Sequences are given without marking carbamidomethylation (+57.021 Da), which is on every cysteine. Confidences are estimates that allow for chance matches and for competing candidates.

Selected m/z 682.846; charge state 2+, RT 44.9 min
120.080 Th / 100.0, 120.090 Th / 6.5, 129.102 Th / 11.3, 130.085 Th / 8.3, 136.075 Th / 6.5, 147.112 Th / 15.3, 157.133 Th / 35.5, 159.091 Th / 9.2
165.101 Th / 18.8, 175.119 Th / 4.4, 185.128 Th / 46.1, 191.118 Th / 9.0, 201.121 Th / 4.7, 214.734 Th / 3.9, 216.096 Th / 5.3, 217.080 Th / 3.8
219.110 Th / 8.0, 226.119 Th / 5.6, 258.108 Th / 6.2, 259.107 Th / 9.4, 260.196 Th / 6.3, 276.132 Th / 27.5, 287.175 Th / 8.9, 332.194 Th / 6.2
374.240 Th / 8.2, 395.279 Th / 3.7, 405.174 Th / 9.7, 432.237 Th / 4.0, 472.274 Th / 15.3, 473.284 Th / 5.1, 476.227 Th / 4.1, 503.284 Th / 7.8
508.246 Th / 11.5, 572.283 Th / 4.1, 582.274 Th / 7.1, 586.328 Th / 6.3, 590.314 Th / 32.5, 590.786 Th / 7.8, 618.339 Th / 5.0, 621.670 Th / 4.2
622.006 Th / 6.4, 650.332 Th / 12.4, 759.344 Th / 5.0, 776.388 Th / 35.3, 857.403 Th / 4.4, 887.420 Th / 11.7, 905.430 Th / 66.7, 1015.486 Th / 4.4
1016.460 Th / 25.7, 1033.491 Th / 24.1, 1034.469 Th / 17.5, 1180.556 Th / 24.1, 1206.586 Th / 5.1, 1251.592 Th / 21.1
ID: IAFQEWSENLK - confident, 99%
Chemical formula: C63H93N15O19
Theoretical neutral mass: 1363.6772 Da
Intensity explained: 77%
Protein's organism: Caenorhabditis elegans
Fragment assignments: y1+ 147.112; y2+ 260.196; y3+ 374.240; y4+ 503.284; y5+ 590.314; y6+ 776.388; y7+ 905.430; y8+ 1033.491; y9+ 1180.556; y9++ 590.786; y10+ 1251.592; b2+ 185.128; b3+ 332.194; y1-H2O+ 129.102; y1-NH3+ 130.085; y7-H2O+ 887.420; y8-H2O+ 1015.486; y8-NH3+ 1016.460; y8-H2O++ 508.246; y9-NH3++ 582.274; a2+ 157.133; AF-CO internal 191.118; SE internal 217.080; AF internal 219.110; QE internal 258.108; FQ internal 276.132; FQE internal 405.174; imm. F 120.080; imm. W 159.091

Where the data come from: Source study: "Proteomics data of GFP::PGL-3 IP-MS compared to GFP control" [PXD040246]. Sample source (organism): Caenorhabditis elegans. The digestion used trypsin. How were the spectra acquired? On Orbitrap Exploris 480, using HCD.